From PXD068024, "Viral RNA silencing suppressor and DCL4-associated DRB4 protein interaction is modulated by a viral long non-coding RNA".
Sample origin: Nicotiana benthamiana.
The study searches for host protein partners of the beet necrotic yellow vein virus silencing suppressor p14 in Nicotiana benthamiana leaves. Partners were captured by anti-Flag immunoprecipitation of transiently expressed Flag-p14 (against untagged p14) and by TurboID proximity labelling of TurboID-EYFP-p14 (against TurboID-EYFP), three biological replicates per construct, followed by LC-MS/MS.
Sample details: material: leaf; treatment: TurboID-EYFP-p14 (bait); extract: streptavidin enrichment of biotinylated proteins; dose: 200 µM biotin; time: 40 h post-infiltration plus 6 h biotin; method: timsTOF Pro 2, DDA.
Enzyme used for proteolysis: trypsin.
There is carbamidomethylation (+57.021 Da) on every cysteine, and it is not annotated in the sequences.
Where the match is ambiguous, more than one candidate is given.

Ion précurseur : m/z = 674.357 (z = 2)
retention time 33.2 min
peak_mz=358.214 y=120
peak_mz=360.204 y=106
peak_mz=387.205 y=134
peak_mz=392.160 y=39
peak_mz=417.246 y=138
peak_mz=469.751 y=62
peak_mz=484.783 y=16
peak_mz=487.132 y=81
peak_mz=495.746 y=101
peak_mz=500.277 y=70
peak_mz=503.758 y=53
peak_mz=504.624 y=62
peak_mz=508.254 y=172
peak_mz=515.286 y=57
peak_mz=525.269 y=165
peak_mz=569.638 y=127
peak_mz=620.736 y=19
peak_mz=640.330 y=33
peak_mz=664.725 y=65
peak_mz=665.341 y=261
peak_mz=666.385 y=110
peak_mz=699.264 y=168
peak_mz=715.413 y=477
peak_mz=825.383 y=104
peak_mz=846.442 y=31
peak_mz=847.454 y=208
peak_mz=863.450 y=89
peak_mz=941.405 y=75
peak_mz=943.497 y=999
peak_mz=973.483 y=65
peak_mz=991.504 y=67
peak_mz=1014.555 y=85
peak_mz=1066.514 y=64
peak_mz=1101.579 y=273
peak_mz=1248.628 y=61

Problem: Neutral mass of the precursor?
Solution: Result 1346.699 Da; calc: (m/z − 1.00728) × 2.

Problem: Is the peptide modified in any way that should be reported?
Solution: No modifications to list.

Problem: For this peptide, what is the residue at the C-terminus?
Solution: It is arginine (R).

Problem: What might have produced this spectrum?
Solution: VFSAPMGQILER
Assignment confidence: 99%
Other possibilities: n/a

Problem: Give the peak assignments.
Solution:
417.25 y3
715.41 y6
358.21 y6 2+
846.44 y7
943.50 y8
1014.56 y9
1101.58 y10
1248.63 y11
387.21 b4-H2O
665.34 parent-H2O 2+

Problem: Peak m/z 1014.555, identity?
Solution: m/z: 1014.555 | Ion: y9 | Description: the last 9 residues (APMGQILER), charge 1+